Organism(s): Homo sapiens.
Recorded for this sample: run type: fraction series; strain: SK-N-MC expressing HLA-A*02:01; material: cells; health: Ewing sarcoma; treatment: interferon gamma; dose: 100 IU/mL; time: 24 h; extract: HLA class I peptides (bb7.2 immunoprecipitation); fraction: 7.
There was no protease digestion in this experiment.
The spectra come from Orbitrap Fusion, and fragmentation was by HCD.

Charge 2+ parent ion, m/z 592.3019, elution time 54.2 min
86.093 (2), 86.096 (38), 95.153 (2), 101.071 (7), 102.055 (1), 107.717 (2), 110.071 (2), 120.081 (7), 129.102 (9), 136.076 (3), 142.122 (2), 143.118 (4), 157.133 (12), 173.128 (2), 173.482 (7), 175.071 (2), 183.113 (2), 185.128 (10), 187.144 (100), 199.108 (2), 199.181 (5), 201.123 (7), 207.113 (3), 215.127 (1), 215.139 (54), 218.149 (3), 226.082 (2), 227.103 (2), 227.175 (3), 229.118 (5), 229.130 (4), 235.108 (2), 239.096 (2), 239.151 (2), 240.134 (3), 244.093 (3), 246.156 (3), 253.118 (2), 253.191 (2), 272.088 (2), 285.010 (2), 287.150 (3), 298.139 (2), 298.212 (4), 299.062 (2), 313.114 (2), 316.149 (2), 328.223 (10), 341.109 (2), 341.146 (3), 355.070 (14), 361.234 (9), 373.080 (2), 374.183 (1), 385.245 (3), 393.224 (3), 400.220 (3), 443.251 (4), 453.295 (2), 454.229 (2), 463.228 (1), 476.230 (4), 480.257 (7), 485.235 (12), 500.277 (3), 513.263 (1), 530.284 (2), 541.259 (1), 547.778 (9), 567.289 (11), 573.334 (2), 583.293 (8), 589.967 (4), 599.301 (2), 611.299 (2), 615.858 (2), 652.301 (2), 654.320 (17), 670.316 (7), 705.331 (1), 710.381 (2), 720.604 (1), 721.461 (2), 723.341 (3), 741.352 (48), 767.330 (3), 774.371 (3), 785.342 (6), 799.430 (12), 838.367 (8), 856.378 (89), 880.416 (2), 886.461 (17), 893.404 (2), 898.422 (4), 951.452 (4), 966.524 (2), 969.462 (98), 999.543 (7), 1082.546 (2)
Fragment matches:
- a2, 187.144
- y9, 969.462
- y8, 856.378
- b2, 215.139
- y7, 741.352
- Imm-L/I, 86.096
- y6, 654.320
- y9++, 485.235
- y5, 567.289
- b3, 328.223
- b10++, 547.778
- parent-H2O++, 583.293
- y8-H2O, 838.367
- int(ID-CO), 201.123
- y4, 480.257
- Imm-F, 120.081
- int(LI-CO), 199.181
- int(ID), 229.118
- y9-H2O, 951.452
- b4, 443.251
- y2-NH3, 229.130
- y9-H2O++, 476.230
- y3, 393.224
- y7-H2O, 723.341
- int(SF-CO), 207.113
- int(LI), 227.175
- y2, 246.156
- int(IDS), 316.149
- b5, 530.284
- y10, 1082.546
- int(SF), 235.108
- int(SS), 175.071
- int(IDS-H2O), 298.139
- b6-H2O, 599.301
- y4-NH3, 463.228
Call: TLIDSSSSFRA
Certainty: near certain
Could also be: none
Modifications: none
Chemical formula: C50H82N14O19
Precursor error: +1.0 ppm
Intensity explained: 71%
Bonds covered: 10 of 10
Order not fixed by the main ion series: none